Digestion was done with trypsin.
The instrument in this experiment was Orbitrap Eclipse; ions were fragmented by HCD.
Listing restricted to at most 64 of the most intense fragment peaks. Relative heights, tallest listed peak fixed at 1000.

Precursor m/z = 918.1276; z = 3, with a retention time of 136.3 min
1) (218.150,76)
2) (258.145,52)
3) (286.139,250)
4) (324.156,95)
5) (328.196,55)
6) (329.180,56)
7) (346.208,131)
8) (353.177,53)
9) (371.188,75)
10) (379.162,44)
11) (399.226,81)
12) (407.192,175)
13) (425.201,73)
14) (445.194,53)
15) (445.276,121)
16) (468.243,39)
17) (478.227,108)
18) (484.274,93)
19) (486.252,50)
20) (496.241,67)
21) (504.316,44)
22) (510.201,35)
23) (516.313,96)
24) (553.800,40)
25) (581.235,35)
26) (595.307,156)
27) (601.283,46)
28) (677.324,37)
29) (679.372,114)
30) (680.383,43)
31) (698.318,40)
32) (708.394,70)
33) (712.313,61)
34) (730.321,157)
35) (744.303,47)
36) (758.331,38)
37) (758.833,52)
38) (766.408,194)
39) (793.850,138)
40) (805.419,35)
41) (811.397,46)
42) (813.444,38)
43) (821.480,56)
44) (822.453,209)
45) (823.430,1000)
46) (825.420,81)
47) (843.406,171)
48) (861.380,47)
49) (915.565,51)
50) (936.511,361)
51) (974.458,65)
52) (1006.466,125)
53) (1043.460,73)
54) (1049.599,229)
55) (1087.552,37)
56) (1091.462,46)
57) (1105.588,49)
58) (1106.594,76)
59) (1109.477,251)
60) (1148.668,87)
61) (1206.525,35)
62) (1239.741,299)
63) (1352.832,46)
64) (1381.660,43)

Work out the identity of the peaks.
218.15	y2 +AK
346.21	y3 +Q
445.28	y4 +V
516.31	y5 +A
679.37	y6 +Y
766.41	y7 +S
823.43	y8 +G
936.51	y9 +L
1049.60	y10 +L
1148.67	y11 +V
822.45	y16^2
286.14	b3 +DGI
399.23	b4 +L
486.25	b5 +S
601.28	b6 +D
730.32	b7 +E
843.41	b8 +I
1006.47	b9 +Y
1109.48	b10 +C
1206.53	b11 +P
328.20	y3-18
329.18	y3-17
805.42	y8-18
813.44	y16-18^2
468.24	b5-18
712.31	b7-18
1091.46	b10-18
258.15	a3
324.16	int. PPE
379.16	int. GSYA
425.20	int. PPET
445.19	int. LSDE
496.24	int. PPETA
595.31	int. PPETAV

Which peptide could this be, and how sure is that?
DGILSDEIYCPPETAVLLGSYAVQAK [0.99]

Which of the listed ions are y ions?
y2, y3, y4, y5, y6, y7, y8, y9, y10, y11 and y16.

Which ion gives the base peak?
The ion at m/z 823.430 is y8, corresponding to the last 8 residues (GSYAVQAK), charge 1+.

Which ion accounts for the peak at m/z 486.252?
At m/z 486.252: b5, corresponding to the first 5 residues (DGILS), charge 1+.